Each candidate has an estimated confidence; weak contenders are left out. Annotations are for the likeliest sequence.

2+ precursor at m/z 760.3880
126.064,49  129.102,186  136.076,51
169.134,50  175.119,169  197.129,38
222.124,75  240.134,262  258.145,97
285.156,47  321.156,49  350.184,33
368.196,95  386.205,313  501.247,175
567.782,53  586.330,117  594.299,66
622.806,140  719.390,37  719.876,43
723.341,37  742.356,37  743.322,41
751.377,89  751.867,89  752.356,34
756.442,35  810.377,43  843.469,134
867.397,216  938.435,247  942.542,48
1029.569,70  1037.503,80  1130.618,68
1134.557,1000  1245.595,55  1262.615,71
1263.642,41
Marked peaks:
ion	m/z
y5	586.330
y7 +AV	756.442
y8 +S	843.469
y9 +V	942.542
y10 +S	1029.569
y11 +T	1130.618
y1-H2O	129.102
precursor-H2O++	751.377
Top hit: GSSSATSVSAVPADRK
Probability correct: 0.90
Lower-ranked matches: nothing close
Backbone bonds with an ion: 6 of 15
Protein match: Zinc finger protein 185 (ZNF185, O15231)
Species: Homo sapiens
Observed mass: 1518.761 Da
Stretches of unproven order: G1-A5, A10-V11, P12-K16

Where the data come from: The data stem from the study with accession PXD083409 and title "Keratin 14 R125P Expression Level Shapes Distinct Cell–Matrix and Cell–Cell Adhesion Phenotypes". This sample is of Homo sapiens origin. Sample details: material: integrin adhesion complexes from keratinocytes; time: 72 h culture; extract: DTBP-crosslinked integrin adhesion complex isolation, in-gel trypsin digestion. Proteins were proteolysed with trypsin. Source instrument: Q Exactive HF.